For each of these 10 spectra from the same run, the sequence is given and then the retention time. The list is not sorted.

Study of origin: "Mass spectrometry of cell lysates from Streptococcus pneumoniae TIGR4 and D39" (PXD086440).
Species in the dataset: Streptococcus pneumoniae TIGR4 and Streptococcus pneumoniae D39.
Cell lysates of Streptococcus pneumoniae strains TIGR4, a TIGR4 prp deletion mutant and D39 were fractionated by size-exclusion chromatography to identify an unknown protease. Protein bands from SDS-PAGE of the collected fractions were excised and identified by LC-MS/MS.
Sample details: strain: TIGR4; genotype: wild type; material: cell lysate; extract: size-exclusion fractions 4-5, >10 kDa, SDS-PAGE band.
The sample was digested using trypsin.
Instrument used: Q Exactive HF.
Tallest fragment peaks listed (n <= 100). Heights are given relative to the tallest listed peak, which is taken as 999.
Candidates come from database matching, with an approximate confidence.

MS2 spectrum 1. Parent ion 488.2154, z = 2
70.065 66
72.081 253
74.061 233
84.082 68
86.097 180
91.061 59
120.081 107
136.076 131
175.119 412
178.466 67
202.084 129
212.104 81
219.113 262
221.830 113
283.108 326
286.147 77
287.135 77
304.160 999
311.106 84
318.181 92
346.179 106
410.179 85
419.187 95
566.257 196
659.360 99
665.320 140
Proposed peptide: M(ox)YVFDER
Confidence: 99%
Labelled peaks: imm V 72.081, imm F 120.081, imm Y 136.076, y1+ 175.119, a2+ 283.108, y2-H2O+ 286.147, y2-NH3+ 287.135, y2+ 304.160, b2+ 311.106, b3+ 410.179, y3+ 419.187, y4+ 566.257, y5+ 665.320
Recorded at 50.4 min

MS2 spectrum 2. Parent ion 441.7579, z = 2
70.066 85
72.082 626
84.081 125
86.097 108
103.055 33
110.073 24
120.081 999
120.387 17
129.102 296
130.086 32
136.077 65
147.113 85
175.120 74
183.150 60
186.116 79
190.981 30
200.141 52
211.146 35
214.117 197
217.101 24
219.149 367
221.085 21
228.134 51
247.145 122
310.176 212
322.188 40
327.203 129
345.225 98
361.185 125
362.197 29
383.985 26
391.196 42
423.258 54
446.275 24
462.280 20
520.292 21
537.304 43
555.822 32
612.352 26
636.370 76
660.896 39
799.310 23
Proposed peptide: VFVNLYK
Confidence: 99%
Labelled peaks: imm V 72.082, imm K-NH3 84.081, imm L/I 86.097, imm F 120.081, y1-H2O+ 129.102, y1-NH3+ 130.086, imm Y 136.077, y1+ 147.113, int(NL-CO) 200.141, int(VN) 214.117, a2+ 219.149, int(NL) 228.134, b2+ 247.145, y2+ 310.176, int(VNL) 327.203, int(FVN) 361.185, int(NLY) 391.196, y3+ 423.258, y4+ 537.304, y5+ 636.370
Recorded at 57.1 min

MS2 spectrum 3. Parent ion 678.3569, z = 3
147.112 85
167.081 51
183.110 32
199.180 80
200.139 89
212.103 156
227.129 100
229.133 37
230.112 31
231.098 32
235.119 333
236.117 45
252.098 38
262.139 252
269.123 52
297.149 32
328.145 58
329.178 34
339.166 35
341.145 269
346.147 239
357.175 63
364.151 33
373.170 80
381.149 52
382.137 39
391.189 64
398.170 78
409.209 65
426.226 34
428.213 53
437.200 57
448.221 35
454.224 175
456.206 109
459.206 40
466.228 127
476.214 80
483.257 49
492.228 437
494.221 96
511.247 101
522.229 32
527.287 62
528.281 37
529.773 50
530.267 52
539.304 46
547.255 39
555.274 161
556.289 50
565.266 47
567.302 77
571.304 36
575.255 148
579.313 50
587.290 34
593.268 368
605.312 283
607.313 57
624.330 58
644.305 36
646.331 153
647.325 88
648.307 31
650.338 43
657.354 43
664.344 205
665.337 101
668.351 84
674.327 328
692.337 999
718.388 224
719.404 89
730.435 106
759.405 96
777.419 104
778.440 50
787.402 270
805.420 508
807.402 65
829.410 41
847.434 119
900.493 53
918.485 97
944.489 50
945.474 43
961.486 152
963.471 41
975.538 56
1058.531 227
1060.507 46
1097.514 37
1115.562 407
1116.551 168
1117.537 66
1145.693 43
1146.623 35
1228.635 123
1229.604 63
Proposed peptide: HPETGAVIIGPNELITEDK
Confidence: 99%
Labelled peaks: y1+ 147.112, int(PN) 212.103, int(TGA) 230.112, int(ET) 231.098, b2+ 235.119, y2+ 262.139, int(GPN) 269.123, int(NEL-H2O) 339.166, int(PNE) 341.145, b3-H2O+ 346.147, int(NEL) 357.175, y3-H2O+ 373.170, y3+ 391.189, int(GPNE) 398.170, int(PETGA) 456.206, int(ITED) 459.206, y4+ 492.228, b5+ 522.229, y9++ 529.773, int(PETGAV) 555.274, b6-H2O+ 575.255, b6+ 593.268, y5+ 605.312, a7+ 664.344, b7-H2O+ 674.327, b7+ 692.337, y6+ 718.388, a8+ 777.419, b8-H2O+ 787.402, b8+ 805.420, y7+ 847.434, b9-H2O+ 900.493, y8+ 961.486, b10+ 975.538, y9+ 1058.531, y10+ 1115.562, y11+ 1228.635
Recorded at 68.5 min

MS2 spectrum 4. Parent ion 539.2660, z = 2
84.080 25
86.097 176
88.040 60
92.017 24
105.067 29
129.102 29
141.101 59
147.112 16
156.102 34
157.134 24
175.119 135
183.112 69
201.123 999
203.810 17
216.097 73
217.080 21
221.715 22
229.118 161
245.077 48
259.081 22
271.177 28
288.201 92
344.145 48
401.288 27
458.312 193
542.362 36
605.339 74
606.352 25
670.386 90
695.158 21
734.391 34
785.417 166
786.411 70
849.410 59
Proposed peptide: DLDEM(ox)GIIR
Confidence: 99%
Labelled peaks: imm L/I 86.097, a1+ 88.040, y1+ 175.119, a2+ 201.123, int(DE-CO) 217.080, b2+ 229.118, int(DE) 245.077, y2-NH3+ 271.177, y2+ 288.201, b3+ 344.145, y3+ 401.288, y4+ 458.312, y5+ 605.339, y6-CH4SO+ 670.386, y6+ 734.391, y7-CH4SO+ 785.417, y7+ 849.410
Recorded at 24.9 min

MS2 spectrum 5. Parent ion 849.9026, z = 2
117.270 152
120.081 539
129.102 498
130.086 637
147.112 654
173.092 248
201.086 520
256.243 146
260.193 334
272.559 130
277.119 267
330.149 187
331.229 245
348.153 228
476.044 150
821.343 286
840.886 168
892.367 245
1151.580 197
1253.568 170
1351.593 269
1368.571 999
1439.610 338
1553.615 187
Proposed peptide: EAFEAYREQEDALK
Confidence: 99%
Labelled peaks: imm F 120.081, y1-H2O+ 129.102, y1-NH3+ 130.086, y1+ 147.112, a2+ 173.092, b2+ 201.086, y2+ 260.193, int(FE) 277.119, b3-H2O+ 330.149, y3+ 331.229, b3+ 348.153, prec-H2O++ 840.886, y9+ 1151.580, b10+ 1253.568, b11+ 1368.571, b12+ 1439.610
Recorded at 52.1 min

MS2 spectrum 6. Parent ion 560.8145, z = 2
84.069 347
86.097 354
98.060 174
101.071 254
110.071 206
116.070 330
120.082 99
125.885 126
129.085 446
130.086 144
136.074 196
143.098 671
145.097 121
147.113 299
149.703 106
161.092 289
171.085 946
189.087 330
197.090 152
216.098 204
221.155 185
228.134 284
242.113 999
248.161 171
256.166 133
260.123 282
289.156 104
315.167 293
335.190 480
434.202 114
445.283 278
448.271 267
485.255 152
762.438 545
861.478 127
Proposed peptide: STAVSQVISTK
Confidence: 99%
Labelled peaks: imm L/I 86.097, imm Q 101.071, y1-NH3+ 130.086, y1+ 147.113, a2+ 161.092, b2+ 189.087, int(SQ) 216.098, int(QV) 228.134, b3-H2O+ 242.113, y2+ 248.161, b3+ 260.123, int(VSQ) 315.167, y3+ 335.190, y4+ 448.271, y7+ 762.438
Recorded at 49.5 min

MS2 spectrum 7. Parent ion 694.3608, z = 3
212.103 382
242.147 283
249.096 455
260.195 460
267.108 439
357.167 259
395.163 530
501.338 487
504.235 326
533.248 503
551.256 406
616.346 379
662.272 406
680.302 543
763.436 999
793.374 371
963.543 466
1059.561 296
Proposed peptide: EHQGVEINPNSIFDIQIK
Confidence: 99%
Labelled peaks: int(NP) 212.103, int(IQ) 242.147, b2-H2O+ 249.096, y2+ 260.195, b2+ 267.108, b3+ 395.163, y4+ 501.338, b5-H2O+ 533.248, b5+ 551.256, b6+ 680.302, y6+ 763.436, b7+ 793.374, y8+ 963.543
Recorded at 81.1 min

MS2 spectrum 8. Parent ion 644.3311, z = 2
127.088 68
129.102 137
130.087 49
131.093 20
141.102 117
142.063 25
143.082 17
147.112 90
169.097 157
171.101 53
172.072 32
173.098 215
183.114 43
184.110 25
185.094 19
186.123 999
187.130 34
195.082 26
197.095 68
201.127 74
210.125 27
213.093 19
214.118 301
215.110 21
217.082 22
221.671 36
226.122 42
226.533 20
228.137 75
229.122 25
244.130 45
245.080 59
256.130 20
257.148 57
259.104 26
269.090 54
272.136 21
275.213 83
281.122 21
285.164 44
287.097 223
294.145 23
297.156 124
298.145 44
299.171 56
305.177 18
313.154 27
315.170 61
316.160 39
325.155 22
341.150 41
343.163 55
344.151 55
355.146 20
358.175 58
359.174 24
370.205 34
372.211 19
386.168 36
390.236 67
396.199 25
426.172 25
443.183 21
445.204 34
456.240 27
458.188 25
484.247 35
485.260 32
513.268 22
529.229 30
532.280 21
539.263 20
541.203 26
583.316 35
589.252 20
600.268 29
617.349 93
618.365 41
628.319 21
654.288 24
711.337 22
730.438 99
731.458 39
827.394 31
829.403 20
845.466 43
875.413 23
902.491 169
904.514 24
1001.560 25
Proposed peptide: DGNVGDIGGIDKK
Confidence: 99%
Labelled peaks: y1-H2O+ 129.102, y1-NH3+ 130.087, y1+ 147.112, a3+ 259.104, b3-H2O+ 269.090, y2+ 275.213, b3+ 287.097, b4+ 386.168, y3+ 390.236, b5+ 443.183, y6+ 617.349, y7+ 730.438, y8+ 845.466, y9+ 902.491, y10+ 1001.560
Recorded at 46.1 min

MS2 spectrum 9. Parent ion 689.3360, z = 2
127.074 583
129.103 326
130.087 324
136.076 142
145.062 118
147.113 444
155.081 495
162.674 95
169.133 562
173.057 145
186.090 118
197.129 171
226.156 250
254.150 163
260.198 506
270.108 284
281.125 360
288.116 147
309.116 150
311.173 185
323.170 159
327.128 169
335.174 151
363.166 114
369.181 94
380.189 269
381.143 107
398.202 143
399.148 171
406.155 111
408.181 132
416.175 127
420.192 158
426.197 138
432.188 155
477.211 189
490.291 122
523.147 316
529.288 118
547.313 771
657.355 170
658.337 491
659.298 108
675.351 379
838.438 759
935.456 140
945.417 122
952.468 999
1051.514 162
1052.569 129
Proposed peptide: GDGPVNYQGTEIK
Confidence: 98%
Labelled peaks: y1-H2O+ 129.103, y1-NH3+ 130.087, imm Y 136.076, a2+ 145.062, y1+ 147.113, int(GP) 155.081, int(PV-CO) 169.133, b2+ 173.057, int(QG) 186.090, int(PV) 197.129, int(GPV) 254.150, y2+ 260.198, int(DGP) 270.108, b4-H2O+ 309.116, int(PVN) 311.173, b4+ 327.128, int(DGPV) 369.181, a5+ 398.202, b5-H2O+ 408.181, b5+ 426.197, y4+ 490.291, y5-H2O+ 529.288, y5+ 547.313, y6-H2O+ 657.355, y6-NH3+ 658.337, y7+ 838.438, y8-NH3+ 935.456, y8+ 952.468
Recorded at 42.2 min

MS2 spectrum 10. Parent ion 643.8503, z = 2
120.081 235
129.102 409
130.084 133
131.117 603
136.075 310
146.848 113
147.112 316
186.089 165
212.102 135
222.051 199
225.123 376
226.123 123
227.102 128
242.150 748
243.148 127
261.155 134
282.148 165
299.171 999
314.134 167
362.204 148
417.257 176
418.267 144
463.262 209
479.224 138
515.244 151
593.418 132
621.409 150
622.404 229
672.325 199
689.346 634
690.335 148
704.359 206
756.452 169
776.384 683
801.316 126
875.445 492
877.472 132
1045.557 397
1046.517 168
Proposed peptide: IQGIVSPETTNK
Confidence: 99%
Labelled peaks: y1-H2O+ 129.102, y1-NH3+ 130.084, y1+ 147.112, b2-NH3+ 225.123, int(PE) 227.102, b2+ 242.150, y2+ 261.155, b3-NH3+ 282.148, b3+ 299.171, int(SPE) 314.134, y3+ 362.204, y6-NH3+ 672.325, y6+ 689.346, y7+ 776.384, y8+ 875.445, y10+ 1045.557
Recorded at 24.0 min